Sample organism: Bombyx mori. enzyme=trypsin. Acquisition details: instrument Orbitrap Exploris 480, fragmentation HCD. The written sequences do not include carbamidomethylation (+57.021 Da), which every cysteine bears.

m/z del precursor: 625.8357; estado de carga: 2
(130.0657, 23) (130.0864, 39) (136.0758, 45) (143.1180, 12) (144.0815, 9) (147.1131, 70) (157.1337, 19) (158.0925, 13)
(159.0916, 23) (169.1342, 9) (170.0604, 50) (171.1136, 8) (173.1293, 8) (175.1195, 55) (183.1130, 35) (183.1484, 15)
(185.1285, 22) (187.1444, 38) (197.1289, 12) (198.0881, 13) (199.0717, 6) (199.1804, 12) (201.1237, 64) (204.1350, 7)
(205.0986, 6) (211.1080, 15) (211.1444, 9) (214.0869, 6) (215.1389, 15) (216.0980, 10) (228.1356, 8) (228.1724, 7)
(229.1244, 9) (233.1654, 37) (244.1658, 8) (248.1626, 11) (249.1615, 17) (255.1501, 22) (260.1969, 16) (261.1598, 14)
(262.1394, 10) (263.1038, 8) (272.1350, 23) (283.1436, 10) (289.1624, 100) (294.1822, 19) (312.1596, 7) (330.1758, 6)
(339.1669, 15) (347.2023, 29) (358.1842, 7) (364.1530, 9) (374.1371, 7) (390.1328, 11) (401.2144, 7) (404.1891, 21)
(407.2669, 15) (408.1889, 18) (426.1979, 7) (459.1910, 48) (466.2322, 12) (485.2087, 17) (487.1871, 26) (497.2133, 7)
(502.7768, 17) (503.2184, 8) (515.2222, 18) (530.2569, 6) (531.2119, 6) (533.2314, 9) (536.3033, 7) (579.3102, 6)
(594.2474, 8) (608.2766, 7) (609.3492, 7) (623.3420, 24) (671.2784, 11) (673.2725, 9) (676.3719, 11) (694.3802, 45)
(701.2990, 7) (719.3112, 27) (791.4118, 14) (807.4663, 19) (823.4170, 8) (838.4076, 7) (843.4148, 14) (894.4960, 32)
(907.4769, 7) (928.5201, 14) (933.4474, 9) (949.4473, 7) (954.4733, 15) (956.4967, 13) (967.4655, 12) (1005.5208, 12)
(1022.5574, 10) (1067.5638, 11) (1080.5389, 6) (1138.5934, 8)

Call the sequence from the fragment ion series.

Precursor (2+) at m/z 625.8357: neutral mass 1249.657 Da.

Here is the y series, read from the C-terminus and starting from water plus a proton (19.018):
y1 147.1131: +128.0953 = K
y2 260.1969: +113.0838 = L/I
y3 407.2669: +147.0700 = F
y5 623.3420: +216.0751 = a gap (could be D + T, or E + S, in either order)
y6 694.3802: +71.0382 = A
y7 807.4663: +113.0861 = L/I
y8 894.4960: +87.0297 = S
y9 1022.5574: +128.0614 = Q
How far from the last y ion to MH+? 228.11 = a gap (could be D + L/I, or E + V, or M + P, in either order)

Sequence with mass gaps: (228.11 Da)QSLA(216.0751 Da)FLK. Any L could be I.

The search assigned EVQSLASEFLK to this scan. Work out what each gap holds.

The gap of 228.11 is EV, calculated 228.111.
The gap of 216.0751 is SE, calculated 216.075.
The whole peptide comes to 1249.655 Da, against 1249.657 measured.

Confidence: 0.99
Peak identities: 147.1131 (y1), 260.1969 (y2), 407.2669 (y3), 623.3420 (y5), 694.3802 (y6), 807.4663 (y7), 894.4960 (y8), 1022.5574 (y9), 130.0864 (y1-NH3), 676.3719 (y6-H2O), 1005.5208 (y9-NH3), 502.7768 (y9-H2O^2), 211.1080 (b2-H2O), 339.1669 (b3-H2O), 426.1979 (b4-H2O), 201.1237 (a2), 364.1530 (int. SEF)